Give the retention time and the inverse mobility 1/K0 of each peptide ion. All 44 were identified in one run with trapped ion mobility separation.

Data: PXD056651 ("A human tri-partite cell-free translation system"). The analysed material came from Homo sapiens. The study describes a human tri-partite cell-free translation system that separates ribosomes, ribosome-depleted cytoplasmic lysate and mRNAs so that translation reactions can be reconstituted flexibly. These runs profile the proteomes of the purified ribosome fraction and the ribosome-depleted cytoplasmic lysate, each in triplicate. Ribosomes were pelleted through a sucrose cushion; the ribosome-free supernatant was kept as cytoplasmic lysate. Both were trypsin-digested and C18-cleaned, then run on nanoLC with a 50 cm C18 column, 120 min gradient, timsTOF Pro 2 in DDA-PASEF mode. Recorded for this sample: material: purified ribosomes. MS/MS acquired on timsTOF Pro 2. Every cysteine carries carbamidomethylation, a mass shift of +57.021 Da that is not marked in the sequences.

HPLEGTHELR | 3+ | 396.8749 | 14.5 min | 0.739
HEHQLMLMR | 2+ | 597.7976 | 28.7 min | 0.910
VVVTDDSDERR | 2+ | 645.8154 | 13.3 min | 0.923
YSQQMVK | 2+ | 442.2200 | 15.8 min | 0.798
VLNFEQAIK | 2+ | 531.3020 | 63.4 min | 0.846
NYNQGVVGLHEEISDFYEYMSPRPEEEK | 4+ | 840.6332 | 90.2 min | 0.982
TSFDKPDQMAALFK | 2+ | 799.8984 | 70.9 min | 1.048
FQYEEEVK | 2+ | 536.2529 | 34.4 min | 0.882
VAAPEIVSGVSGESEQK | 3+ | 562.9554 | 54.1 min | 0.892
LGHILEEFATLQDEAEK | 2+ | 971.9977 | 82.0 min | 1.142
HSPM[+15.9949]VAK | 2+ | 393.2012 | 8.5 min | 0.764
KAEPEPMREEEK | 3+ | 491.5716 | 10.0 min | 0.809
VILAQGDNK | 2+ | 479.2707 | 21.6 min | 0.814
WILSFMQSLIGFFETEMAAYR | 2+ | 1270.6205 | 107.5 min | 1.314
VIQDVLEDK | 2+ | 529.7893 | 46.4 min | 0.849
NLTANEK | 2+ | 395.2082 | 0.7 min | 0.745
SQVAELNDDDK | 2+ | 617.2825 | 21.6 min | 0.915
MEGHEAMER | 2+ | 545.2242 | 9.8 min | 0.860
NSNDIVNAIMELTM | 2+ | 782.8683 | 106.2 min | 1.000
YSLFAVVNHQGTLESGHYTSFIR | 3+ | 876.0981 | 81.8 min | 1.027
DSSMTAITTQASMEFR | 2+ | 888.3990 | 76.6 min | 1.085
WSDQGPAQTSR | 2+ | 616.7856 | 20.0 min | 0.888
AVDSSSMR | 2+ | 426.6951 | 10.7 min | 0.749
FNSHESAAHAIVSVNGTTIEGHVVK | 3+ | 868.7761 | 50.7 min | 1.123
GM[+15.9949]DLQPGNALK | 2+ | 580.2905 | 34.8 min | 0.900
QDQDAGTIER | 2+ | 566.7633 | 13.9 min | 0.847
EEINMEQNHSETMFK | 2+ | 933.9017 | 44.8 min | 1.108
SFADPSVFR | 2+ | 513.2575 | 59.1 min | 0.820
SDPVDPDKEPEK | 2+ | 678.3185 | 16.0 min | 0.931
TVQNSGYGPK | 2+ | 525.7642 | 13.8 min | 0.818
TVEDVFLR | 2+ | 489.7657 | 61.3 min | 0.828
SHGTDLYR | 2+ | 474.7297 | 12.7 min | 0.810
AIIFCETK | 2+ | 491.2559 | 47.0 min | 0.809
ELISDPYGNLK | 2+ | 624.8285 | 60.8 min | 0.929
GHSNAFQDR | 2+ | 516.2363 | 9.4 min | 0.818
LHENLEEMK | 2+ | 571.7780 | 24.2 min | 0.901
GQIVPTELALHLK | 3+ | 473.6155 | 74.8 min | 0.787
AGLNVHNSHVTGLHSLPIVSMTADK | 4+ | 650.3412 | 65.0 min | 0.920
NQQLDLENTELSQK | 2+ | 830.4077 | 50.9 min | 1.042
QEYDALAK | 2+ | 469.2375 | 25.4 min | 0.824
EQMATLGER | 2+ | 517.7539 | 26.9 min | 0.830
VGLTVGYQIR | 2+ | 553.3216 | 61.6 min | 0.879
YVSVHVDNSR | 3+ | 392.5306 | 20.6 min | 0.738
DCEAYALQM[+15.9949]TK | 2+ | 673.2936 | 35.4 min | 0.954